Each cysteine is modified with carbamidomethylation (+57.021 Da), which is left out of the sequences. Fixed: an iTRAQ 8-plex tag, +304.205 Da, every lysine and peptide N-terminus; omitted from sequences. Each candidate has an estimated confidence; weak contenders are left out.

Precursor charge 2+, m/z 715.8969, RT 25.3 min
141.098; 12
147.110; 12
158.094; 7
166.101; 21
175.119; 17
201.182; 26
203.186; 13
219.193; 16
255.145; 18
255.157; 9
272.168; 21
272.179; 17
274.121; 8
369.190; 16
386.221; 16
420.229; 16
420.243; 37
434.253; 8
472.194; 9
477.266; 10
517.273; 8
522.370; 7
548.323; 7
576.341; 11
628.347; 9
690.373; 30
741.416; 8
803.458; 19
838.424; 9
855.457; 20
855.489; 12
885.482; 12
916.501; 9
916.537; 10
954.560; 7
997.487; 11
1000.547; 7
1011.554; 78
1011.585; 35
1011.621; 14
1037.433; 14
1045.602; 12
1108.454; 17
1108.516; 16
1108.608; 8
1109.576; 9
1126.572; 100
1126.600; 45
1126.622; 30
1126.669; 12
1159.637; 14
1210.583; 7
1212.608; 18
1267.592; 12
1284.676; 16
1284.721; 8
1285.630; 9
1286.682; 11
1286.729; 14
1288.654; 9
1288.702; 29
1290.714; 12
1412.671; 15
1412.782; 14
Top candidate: DGVNLLENPR - 0.99
Mods: only the fixed ones; Explained intensity: 33%; From protein: Ig-like domain-containing protein (JAM2, A0ABI7YFP2); Protein positions: 171-180; Stretches of unproven order: none
Explained peaks: y9 at 1011.554 | b1 at 420.243 | b4 at 690.373 | y2 at 272.168 | y7 at 855.457 | b5 at 803.458 | y2-NH3 at 255.145 | y1 at 175.119 | y3-NH3 at 369.190 | y3 at 386.221 | b8 at 1159.637 | b7 at 1045.602 | b3 at 576.341 | b6 at 916.537 | b2 at 477.266 | y5 at 628.347 | y6 at 741.416 | y1-NH3 at 158.094

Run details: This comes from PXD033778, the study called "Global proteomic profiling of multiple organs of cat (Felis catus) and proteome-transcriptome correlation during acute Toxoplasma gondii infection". organism=Felis catus. Sample details: time: 7 days post-infection. Protease for the digest: trypsin. The experiment used TripleTOF 5600 as its mass spectrometer.